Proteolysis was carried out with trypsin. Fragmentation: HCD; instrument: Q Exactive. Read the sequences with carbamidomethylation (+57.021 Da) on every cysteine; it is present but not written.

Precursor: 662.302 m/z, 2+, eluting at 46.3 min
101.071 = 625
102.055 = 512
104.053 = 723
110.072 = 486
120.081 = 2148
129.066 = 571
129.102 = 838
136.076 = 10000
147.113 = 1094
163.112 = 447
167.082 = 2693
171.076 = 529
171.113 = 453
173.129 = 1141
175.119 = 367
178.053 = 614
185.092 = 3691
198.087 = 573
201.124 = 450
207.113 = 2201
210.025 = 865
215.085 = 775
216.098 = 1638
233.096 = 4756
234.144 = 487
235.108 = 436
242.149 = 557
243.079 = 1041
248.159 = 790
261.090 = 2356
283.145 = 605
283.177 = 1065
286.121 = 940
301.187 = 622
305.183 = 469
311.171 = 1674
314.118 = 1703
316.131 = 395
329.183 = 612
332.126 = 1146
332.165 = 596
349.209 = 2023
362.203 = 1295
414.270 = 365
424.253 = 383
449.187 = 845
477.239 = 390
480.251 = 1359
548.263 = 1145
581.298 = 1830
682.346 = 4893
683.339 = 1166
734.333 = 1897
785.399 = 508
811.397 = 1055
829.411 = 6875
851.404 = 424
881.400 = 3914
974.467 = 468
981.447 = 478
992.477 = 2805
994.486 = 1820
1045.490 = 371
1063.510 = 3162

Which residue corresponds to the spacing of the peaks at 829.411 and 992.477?
Observed 163.066, residue mass 163.063, matched to tyrosine (Y).

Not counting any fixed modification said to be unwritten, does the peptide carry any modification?
No, none to report.

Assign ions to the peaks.
102.06: a1 | 104.05: Imm-M | 120.08: Imm-F | 129.10: y1-H2O | 136.08: Imm-Y | 147.11: y1 | 207.11: internal-AY-CO | 233.10: a2 | 235.11: internal-AY | 243.08: b2-H2O | 248.16: y2 | 261.09: b2 | 314.12: b3-H2O | 332.13: b3 | 349.21: y3 | 480.25: y4 | 581.30: y5 | 682.35: y6 | 811.40: y7-H2O | 829.41: y7 | 974.47: y8-H2O | 992.48: y8 | 1045.49: y9-H2O | 1063.51: y9

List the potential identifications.
* EMAYFTTMTTK [almost certain, 99%]
Looks chimeric with: GASILFADADGASK, 2+, precursor 661.83. Ions: 129.07: b2 | 216.10: b3 | 234.14: y2 | 305.18: y3 | 329.18: b4 | 362.20: y4 | 734.33: y8 | 881.40: y9 | 994.49: y10